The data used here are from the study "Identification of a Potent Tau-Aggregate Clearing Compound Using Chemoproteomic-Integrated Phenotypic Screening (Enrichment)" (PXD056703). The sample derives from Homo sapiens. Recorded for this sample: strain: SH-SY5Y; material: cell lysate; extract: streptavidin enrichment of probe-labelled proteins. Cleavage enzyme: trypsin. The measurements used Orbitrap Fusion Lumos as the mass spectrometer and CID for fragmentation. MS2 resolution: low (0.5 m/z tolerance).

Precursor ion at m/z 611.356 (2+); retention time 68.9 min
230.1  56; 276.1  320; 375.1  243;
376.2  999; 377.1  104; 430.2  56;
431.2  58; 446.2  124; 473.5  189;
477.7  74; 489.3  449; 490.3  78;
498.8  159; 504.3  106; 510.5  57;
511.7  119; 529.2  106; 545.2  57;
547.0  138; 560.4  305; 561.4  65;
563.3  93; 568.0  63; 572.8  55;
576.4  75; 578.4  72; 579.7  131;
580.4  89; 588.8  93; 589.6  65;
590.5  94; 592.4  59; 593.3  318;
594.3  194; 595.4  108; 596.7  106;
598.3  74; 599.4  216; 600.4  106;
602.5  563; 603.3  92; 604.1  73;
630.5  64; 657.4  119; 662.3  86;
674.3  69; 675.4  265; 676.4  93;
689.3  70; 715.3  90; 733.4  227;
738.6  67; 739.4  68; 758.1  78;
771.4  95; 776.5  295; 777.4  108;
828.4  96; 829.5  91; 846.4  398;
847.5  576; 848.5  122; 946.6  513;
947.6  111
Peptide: FQVATDALK(tmt) - secure
Calculated mass: 1220.6968 Da
Share of listed intensity explained: 60%
Bonds covered: 7 of 8
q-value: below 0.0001
Source protein: Nuclear mitotic apparatus protein 1 (NUMA1, Q14980)
Organism: Homo sapiens
Precursor neutral mass: 1220.697 Da
Ion assignments:
mz,ion
276.1,b2
375.1,b3
376.2,y1
377.1,y1 M+1
446.2,b4
489.3,y2
490.3,y2 M+1
560.4,y3
561.4,y3 M+1
602.5,parent-H2O^2
662.3,b6
675.4,y4
676.4,y4 M+1
715.3,b7-H2O
733.4,b7
776.5,y5
777.4,y5 M+1
828.4,b8-H2O
846.4,b8
847.5,y6
848.5,y6 M+1
946.6,y7
947.6,y7 M+1